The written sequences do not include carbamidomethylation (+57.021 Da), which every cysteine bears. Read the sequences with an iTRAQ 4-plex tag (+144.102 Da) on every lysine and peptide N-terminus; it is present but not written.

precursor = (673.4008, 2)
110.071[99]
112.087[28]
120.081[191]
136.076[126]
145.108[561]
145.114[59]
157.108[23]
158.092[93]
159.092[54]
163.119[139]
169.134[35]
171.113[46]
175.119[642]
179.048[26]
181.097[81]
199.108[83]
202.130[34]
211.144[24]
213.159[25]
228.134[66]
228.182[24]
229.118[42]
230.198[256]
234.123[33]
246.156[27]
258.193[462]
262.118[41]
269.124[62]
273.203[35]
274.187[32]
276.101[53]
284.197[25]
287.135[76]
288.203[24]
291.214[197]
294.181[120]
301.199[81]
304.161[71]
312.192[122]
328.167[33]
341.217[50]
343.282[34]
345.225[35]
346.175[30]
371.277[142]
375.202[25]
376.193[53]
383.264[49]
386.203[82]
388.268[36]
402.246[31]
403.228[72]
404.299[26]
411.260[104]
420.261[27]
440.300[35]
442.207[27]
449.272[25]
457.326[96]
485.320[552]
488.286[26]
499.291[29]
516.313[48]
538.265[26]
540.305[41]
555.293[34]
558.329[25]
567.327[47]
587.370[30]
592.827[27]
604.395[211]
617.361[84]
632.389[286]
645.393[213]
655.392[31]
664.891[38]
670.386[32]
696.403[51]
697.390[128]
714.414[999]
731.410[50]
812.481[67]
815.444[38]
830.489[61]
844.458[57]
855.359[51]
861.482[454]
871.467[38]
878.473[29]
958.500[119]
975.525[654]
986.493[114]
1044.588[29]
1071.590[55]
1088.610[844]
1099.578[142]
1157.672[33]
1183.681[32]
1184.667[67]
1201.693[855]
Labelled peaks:
m/z 175.119: y1
m/z 304.161: y2
m/z 403.228: y3
m/z 516.313: y4
m/z 617.361: y5
m/z 714.414: y6
m/z 861.482: y7
m/z 975.525: y8
m/z 1088.610: y9
m/z 258.193: b1
m/z 371.277: b2
m/z 485.320: b3
m/z 632.389: b4
m/z 830.489: b6
m/z 157.108: y1-H2O
m/z 158.092: y1-NH3
m/z 287.135: y2-NH3
m/z 386.203: y3-NH3
m/z 499.291: y4-NH3
m/z 696.403: y6-H2O
m/z 697.390: y6-NH3
m/z 844.458: y7-NH3
m/z 958.500: y8-NH3
m/z 1071.590: y9-NH3
m/z 812.481: b6-H2O
m/z 230.198: a1
m/z 343.282: a2
m/z 457.326: a3
m/z 604.395: a4
m/z 664.891: p-NH3(2+)
m/z 171.113: int. PT-CO
m/z 181.097: int. PT-H2O
m/z 199.108: int. PT
m/z 213.159: int. IV
m/z 228.134: int. LN
m/z 229.118: int. VE
m/z 234.123: int. NF-CO
m/z 262.118: int. NF
m/z 294.181: int. PTI-H2O
m/z 312.192: int. PTI
m/z 328.167: int. FPT-H2O
m/z 346.175: int. FPT
m/z 375.202: int. LNF
m/z 411.260: int. PTIV
m/z 540.305: int. PTIVE
m/z 112.087: imm(R-NH3)
m/z 120.081: imm(F)
m/z 145.108: tag ion
Call: LLNFPTIVER [confident]
Calculated monoisotopic mass: 1344.7887 Da
Explained intensity: 71%
Backbone bonds with an ion: 9 of 9
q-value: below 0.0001
From protein: ATPase GET3 (Get3, O54984)

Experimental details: The sample was obtained from Mus musculus. Experimental condition: material: sperm; itraq mix: Cmtm4 knockout and wild type. Proteolysis was carried out with trypsin. The experiment used Q Exactive as its mass spectrometer.